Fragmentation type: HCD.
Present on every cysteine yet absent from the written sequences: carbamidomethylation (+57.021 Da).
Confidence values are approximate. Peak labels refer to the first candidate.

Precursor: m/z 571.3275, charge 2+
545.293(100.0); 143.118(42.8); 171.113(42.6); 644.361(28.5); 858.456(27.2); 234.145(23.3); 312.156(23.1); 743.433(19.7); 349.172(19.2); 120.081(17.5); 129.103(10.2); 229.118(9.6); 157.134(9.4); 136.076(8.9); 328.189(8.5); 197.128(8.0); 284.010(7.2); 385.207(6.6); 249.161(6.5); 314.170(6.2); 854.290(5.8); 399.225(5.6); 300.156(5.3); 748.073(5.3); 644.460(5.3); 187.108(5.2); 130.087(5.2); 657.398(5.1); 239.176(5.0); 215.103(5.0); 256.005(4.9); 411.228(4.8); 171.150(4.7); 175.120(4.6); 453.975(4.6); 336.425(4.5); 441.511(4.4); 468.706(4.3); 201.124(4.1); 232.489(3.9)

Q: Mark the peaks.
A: y2+ +SK = 234.15 | y3+ +D = 349.17 | y5+ +PV = 545.29 | y6+ +V = 644.36 | y7+ +V = 743.43 | y8+ +D = 858.46 | b2+ +VA = 171.11 | b4+ +ID = 399.23 | y1-H2O+ = 129.10 | y1-NH3+ = 130.09 | y6-NH3++ = 314.17 | a2+ = 143.12 | internal DV-CO = 187.11 | internal VP = 197.13 | internal ID-CO = 201.12 | internal DV = 215.10 | internal ID = 229.12 | internal AID = 300.16 | internal PVD = 312.16 | internal IDV = 328.19

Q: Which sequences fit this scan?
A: VAIDVVPVDSK 99%